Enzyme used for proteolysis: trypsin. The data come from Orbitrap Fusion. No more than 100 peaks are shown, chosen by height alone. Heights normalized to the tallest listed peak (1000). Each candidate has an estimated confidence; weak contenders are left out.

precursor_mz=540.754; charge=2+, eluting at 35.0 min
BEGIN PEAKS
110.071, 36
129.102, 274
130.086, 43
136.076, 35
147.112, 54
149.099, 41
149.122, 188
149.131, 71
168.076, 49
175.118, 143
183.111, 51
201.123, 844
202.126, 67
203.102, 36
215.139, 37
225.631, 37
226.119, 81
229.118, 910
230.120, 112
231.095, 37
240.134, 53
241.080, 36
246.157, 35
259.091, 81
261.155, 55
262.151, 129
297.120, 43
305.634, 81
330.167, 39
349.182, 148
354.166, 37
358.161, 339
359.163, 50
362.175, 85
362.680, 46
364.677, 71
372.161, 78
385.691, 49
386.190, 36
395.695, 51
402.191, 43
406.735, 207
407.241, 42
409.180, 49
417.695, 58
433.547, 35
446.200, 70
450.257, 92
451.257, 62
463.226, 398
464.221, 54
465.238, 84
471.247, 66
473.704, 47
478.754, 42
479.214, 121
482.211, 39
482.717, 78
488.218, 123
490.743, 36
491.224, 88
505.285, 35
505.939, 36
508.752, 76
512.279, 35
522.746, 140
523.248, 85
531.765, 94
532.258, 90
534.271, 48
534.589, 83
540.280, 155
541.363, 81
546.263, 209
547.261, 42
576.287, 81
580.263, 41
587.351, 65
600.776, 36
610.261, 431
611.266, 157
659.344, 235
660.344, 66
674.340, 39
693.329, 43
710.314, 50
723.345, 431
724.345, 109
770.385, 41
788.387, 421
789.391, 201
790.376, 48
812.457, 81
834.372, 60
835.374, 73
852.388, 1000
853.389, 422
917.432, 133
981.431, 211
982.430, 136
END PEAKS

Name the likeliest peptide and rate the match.
VEELM[Oxidation]NSSR (confidence 99%)

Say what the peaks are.
y1 at 175.118; y2 at 262.151; y3 at 349.182; y4 at 463.226; y5 at 610.261; y5++ at 305.634; y6 at 723.345; y6++ at 362.175; y7 at 852.388; y8 at 981.431; y8++ at 491.224; b2 at 229.118; b3 at 358.161; b4 at 471.247; y4-NH3 at 446.200; y5-CH4SO at 546.263; y5-NH3++ at 297.120; y6-CH4SO at 659.344; y7-CH4SO at 788.387; y7-H2O at 834.372; y7-H2O++ at 417.695; y8-CH4SO at 917.432; y8-H2O++ at 482.211; a2 at 201.123; a3 at 330.167; p-CH4SO++ at 508.752; internal EE-CO at 231.095; internal EE-H2O at 241.080; internal EE at 259.091; a2 M+1 at 202.126; b2 M+1 at 230.120; b3 M+1 at 359.163; y6++ M+1 at 362.680; y5-CH4SO M+1 at 547.261; y5 M+1 at 611.266; y6-CH4SO M+1 at 660.344; y6 M+1 at 724.345; y7-CH4SO M+1 at 789.391; y7 M+1 at 853.389; y8 M+1 at 982.430

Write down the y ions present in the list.
y1, y2, y3, y4, y5, y6, y7 and y8.

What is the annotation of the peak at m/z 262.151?
The peak at m/z 262.151 is y2: the last 2 residues (SR), charge 1+.